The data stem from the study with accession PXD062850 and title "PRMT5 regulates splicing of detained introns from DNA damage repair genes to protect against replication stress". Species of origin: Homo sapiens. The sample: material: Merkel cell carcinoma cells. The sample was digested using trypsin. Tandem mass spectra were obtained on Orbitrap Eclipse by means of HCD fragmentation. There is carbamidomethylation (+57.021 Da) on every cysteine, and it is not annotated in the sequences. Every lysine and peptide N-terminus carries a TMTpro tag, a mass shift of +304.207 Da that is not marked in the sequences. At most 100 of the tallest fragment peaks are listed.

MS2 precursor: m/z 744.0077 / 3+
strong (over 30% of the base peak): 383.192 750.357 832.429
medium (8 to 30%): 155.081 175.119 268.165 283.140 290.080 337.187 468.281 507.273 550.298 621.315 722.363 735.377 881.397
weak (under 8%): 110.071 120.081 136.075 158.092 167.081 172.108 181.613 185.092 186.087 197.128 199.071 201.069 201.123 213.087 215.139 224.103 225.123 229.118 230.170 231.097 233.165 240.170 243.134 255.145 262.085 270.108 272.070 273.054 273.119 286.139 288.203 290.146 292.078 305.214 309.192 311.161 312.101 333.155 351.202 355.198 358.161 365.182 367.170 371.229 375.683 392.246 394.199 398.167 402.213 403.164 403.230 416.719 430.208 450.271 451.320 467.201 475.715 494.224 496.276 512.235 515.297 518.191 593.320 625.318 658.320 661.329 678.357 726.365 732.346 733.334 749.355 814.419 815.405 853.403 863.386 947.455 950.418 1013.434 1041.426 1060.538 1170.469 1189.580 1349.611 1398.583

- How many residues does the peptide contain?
  Its length is 16 residues.

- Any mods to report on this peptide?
  No reportable modification.

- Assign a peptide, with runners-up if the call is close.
  SDNEMCELDPGQFIDR [99%]

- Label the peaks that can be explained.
  y7 (832.429); b4 (750.357); internal-LDPG (383.192); y1 (175.119); b5 (881.397); b3 (621.315); b2 (507.273); internal-PGQ (283.140); internal-PG (155.081); internal-CE (290.080); a4 (722.363); y6 (735.377); y4 (550.298); internal-PGQF (430.208); internal-CE-CO (262.085); y8 (947.455); b1 (392.246); cleaved tag (305.214); b7 (1170.469); internal-LD-CO (201.123); y3 (403.230); b6 (1041.426); a5 (853.403); y7^2 (416.719); y2 (290.146); y2-NH3 (273.119); y7-NH3 (815.405); internal-DPG (270.108); internal-LD (229.118); internal-EL-CO (215.139); y5 (678.357); internal-GQF (333.155); internal-EL-H2O (225.123); y1-NH3 (158.092); internal-DP (213.087); internal-EL (243.134); y9 (1060.538); internal-GQ (186.087); internal-CELD (518.191); a6 (1013.434); a3 (593.320); imm. F (120.081); internal-PGQFID (658.320); internal-ELD (358.161); internal-DP-CO (185.092); internal-DPGQ (398.167); b4-NH3 (733.334); internal-CEL (403.164); b5-H2O (863.386); internal-MC (292.078); b4-H2O (732.346); y10 (1189.580); y7-H2O (814.419); y5-NH3 (661.329); y11 (1349.611); internal-CE-H2O (272.070); b9 (1398.583)

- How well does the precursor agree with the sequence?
  The calculated value is m/z 744.0074, and the resulting error is +0.4 ppm.

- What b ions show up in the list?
  b1, b2, b3, b4, b5, b6, b7 and b9.

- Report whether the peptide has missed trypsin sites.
  Missed cleavages: none.

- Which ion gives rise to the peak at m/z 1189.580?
  m/z 1189.580 is y10: the last 10 residues (ELDPGQFIDR), charge 1+.